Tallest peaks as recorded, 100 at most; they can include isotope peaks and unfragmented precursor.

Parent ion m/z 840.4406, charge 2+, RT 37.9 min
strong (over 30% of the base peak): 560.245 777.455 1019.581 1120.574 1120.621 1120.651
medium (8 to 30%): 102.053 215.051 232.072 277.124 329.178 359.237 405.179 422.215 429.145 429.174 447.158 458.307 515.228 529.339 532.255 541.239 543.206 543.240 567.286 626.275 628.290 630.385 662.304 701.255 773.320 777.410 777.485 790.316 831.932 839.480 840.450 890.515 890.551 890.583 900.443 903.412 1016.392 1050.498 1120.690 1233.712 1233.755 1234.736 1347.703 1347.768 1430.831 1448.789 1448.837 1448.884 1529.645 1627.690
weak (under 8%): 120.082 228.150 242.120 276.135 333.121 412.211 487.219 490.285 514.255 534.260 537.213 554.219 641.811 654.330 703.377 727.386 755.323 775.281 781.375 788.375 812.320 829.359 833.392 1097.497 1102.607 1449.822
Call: AC[Carbamidomethyl]TNITELFTAVALR (high)
Modifications: carbamidomethylation on C2
Formula: C73H122N20O23S
Calculated monoisotopic mass: 1678.8712 Da
Precursor error: -2.7 ppm
Bonds covered: 11 of 14
Annotation: 359.24 is y3 | 458.31 is y4 | 529.34 is y5 | 630.39 is y6 | 777.46 is y7 | 890.55 is y8 | 1019.58 is y9 | 1120.62 is y10 | 1233.71 is y11 | 1347.77 is y12 | 1448.79 is y13 | 232.07 is b2 | 333.12 is b3 | 447.16 is b4 | 560.25 is b5 | 790.32 is b7 | 903.41 is b8 | 1050.50 is b9 | 1102.61 is y10-H2O | 429.15 is b4-H2O | 543.21 is b5-NH3 | 773.32 is b7-NH3 | 532.26 is a5 | 831.93 is parent-NH3 2+ | 329.18 is internal TNI | 102.05 is Imm-E | 120.08 is Imm-F | 1234.74 is y11 M+1

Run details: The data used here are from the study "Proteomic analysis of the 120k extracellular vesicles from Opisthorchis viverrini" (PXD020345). Taxonomy: Opisthorchis viverrini. Sample details: material: 120k extracellular vesicles from adult worm excretory/secretory products; medium: RPMI 1640 with 1% glucose; extract: intravesicular cargo proteins (sonication release); fraction: gel slice 5. The proteins had been digested by trypsin. Instrument = TripleTOF 6600.